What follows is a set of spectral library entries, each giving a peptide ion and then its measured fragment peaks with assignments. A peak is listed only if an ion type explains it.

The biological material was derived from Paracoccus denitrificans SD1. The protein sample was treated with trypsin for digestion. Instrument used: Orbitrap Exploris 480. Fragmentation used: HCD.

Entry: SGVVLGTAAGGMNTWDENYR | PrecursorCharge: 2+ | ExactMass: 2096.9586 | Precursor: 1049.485
n|m/z|int [%]|Annotation
1|175.120|9|y1
2|200.104|4|AAG internal
3|244.129|100|b3
4|301.152|8|GTAA internal
5|315.202|17|a4
6|325.188|10|b4-H2O
7|338.184|10|y2
8|343.197|63|b4
9|428.286|15|a5
10|438.274|7|b5-H2O
11|452.226|13|y3
12|456.282|15|b5
13|485.309|4|a6
14|495.298|4|b6-H2O
15|513.305|4|b6
16|581.266|28|y4
17|596.345|9|b7-H2O
18|667.379|16|b8-H2O
19|696.291|14|y5
20|738.407|11|b9-H2O
21|756.429|6|b9
22|882.375|18|y6
23|983.412|14|y7
24|1097.466|20|y8
25|1228.516|10|y9
26|1285.526|28|y10
27|1342.548|96|y11
28|1413.585|85|y12
29|1484.627|47|y13
30|1585.673|27|y14
31|1642.692|72|y15
32|1737.767|4|y16-H2O
33|1755.781|29|y16
Probability correct: 0.99

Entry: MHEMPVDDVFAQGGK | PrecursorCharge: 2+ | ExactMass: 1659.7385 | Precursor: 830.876
n|m/z|int [%]|Annotation
1|120.081|4|F immonium
2|129.102|4|y1-H2O
3|147.113|3|y1
4|204.135|4|y2
5|241.112|11|a2
6|261.156|12|y3
7|267.109|6|HE internal
8|269.107|83|b2
9|312.156|2|PVD internal
10|371.203|3|y4-H2O
11|372.187|4|y4-NH3
12|380.139|8|b3-H2O
13|389.215|9|y4
14|398.149|100|b3
15|460.251|14|y5
16|501.192|6|a4
17|526.250|3|PVDDV internal
18|529.189|21|b4
19|566.786|2|y11(2+)
20|607.320|13|y6
21|673.323|3|PVDDVF internal
22|706.388|7|y7
23|725.314|2|b6
24|765.357|13|y14(2+)
25|821.418|7|y8
26|821.871|3|precursor-H2O(2+)
27|840.342|2|b7
28|936.441|8|y9
29|955.358|3|b8
30|1035.512|4|y10
31|1054.431|4|b9
32|1114.552|2|y11-H2O
33|1115.544|3|y11-NH3
34|1132.563|70|y11
35|1201.494|3|b10
36|1263.604|25|y12
37|1272.536|3|b11
38|1374.640|6|y13-H2O
39|1375.621|5|y13-NH3
40|1392.649|24|y13
41|1400.590|1|b12
Probability correct: 0.99

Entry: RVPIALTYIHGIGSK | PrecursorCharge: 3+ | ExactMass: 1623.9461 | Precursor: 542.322
n|m/z|int [%]|Annotation
1|120.081|47|b2-NH3(2+)
2|129.102|16|y1-H2O
3|130.087|11|y1-NH3
4|136.076|100|Y immonium
5|147.113|10|y1
6|195.088|6|HG internal
7|256.176|8|b2
8|291.167|13|y3
9|299.669|25|y6(2+)
10|308.171|8|IHG internal
11|356.210|10|y7(2+)
12|367.239|11|b7-H2O(2+)
13|376.243|11|b7(2+)
14|404.249|6|y4
15|437.744|11|y8(2+)
16|461.272|38|y5
17|466.313|24|b4
18|488.266|12|y9(2+)
19|509.358|8|a5
20|536.321|9|precursor-H2O(3+)
21|537.351|71|b5
22|580.324|9|y11(2+)
23|598.331|60|y6
24|611.359|16|b11(2+)
25|622.440|11|a6
26|650.435|31|b6
27|711.416|27|y7
28|733.470|18|b7-H2O
29|751.483|25|b7
30|874.481|22|y8
31|886.554|11|a8
32|914.545|26|b8
33|975.524|25|y9
34|999.630|9|a9
35|1027.624|16|b9
36|1088.606|6|y10
Probability correct: 0.99

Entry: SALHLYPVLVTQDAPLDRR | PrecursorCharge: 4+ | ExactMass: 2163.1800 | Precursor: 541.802
n|m/z|int [%]|Annotation
1|166.113|5|y2(2+)
2|169.133|12|PV-CO internal
3|173.128|4|VT-CO internal
4|175.119|24|y1
5|197.129|4|PV internal
6|201.123|4|VT internal
7|230.113|8|TQ internal
8|244.094|3|QD internal
9|251.150|9|LH internal
10|313.209|4|y2-H2O
11|328.696|10|y5(2+)
12|331.220|25|y2
13|343.189|4|b6(2+)
14|345.140|10|TQD internal
15|364.214|64|y6(2+)
16|391.712|34|b7(2+)
17|397.209|3|DAPL internal
18|409.221|18|b4
19|416.178|4|TQDA internal
20|421.728|12|y7(2+)
21|477.245|10|y8-NH3(2+)
22|485.758|15|y8(2+)
23|494.306|4|a5
24|522.303|33|b5
25|527.276|3|y9-H2O(2+)
26|527.765|4|y9-NH3(2+)
27|536.280|100|y9(2+)
28|576.808|8|y10-H2O(2+)
29|585.815|77|y10(2+)
30|633.348|8|y11-H2O(2+)
31|639.355|9|y5-NH3
32|642.357|84|y11(2+)
33|657.371|9|a6
34|685.367|73|b6
35|691.894|10|y12(2+)
36|692.395|11|y12(2+) 13C
37|727.422|12|y6
38|740.417|10|y13(2+)
39|782.415|10|b7
40|825.418|4|y7-NH3
41|881.487|33|b8
42|994.574|14|b9
Probability correct: 0.99

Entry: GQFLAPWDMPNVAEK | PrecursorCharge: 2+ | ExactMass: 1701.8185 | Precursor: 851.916
n|m/z|int [%]|Annotation
1|120.081|9|F immonium
2|129.102|3|y1-H2O
3|130.086|3|y1-NH3
4|147.112|5|y1
5|157.134|3|LA-CO internal
6|159.092|3|W immonium
7|169.061|9|b2-NH3
8|169.097|3|AP internal
9|185.128|3|LA internal
10|186.087|53|b2
11|212.103|9|PN internal
12|233.165|13|FL-CO internal
13|256.144|4|PW-CO internal
14|261.160|20|FL internal
15|284.140|5|PW internal
16|311.171|3|PNV internal
17|332.197|10|FLA internal
18|333.156|55|b3
19|347.192|9|y3
20|382.208|5|PNVA internal
21|389.218|3|QFL internal
22|399.165|10|PWD internal
23|418.244|7|a4
24|429.212|3|b4-NH3
25|446.239|13|b4
26|489.283|12|a5
27|500.247|7|b5-NH3
28|511.251|5|PNVAE internal
29|517.277|12|b5
30|530.208|6|PWDM internal
31|593.782|19|y10(2+)
32|629.297|3|y11(2+)
33|657.356|37|y6
34|741.306|2|PWDMPN internal
35|788.397|21|y7
36|903.423|16|y8
37|1089.503|8|y9
38|1168.547|3|y10-H2O
39|1186.556|100|y10
40|1370.684|5|y12
Probability correct: 0.99

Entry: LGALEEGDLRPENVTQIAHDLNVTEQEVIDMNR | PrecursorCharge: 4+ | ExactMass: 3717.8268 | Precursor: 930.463
n|m/z|int [%]|Annotation
1|258.108|13|EQ internal
2|327.239|24|a4
3|355.233|12|b4
4|371.192|15|GALE internal
5|420.202|32|y3
6|493.738|11|y8-H2O(2+)
7|535.229|49|y4
8|648.313|100|y5
9|747.381|67|y6
10|785.369|9|b8
11|876.423|49|y7
12|978.837|16|y25(3+)
13|987.466|13|y8-NH3
14|991.507|10|b27(3+)
15|1004.480|42|y8
16|1079.199|17|y28(3+)
17|1122.214|25|y29(3+)
18|1133.526|23|y9
19|1136.588|11|b21(2+)
20|1154.567|12|y20-NH3(2+)
21|1159.889|10|y30(3+)
22|1184.599|10|b22-H2O(2+)
23|1193.608|31|b22(2+)
24|1202.596|10|y32(3+)
25|1202.923|32|y32(3+) 13C
26|1234.574|33|y10
27|1243.145|29|b23(2+)
28|1284.663|14|b24-H2O(2+)
29|1293.656|12|b24(2+)
30|1333.659|12|y11
31|1349.680|11|b25-NH3(2+)
32|1358.180|18|b25(2+)
33|1447.693|14|y12
34|1486.749|9|b27(2+)
35|1675.804|9|y14
Probability correct: 0.99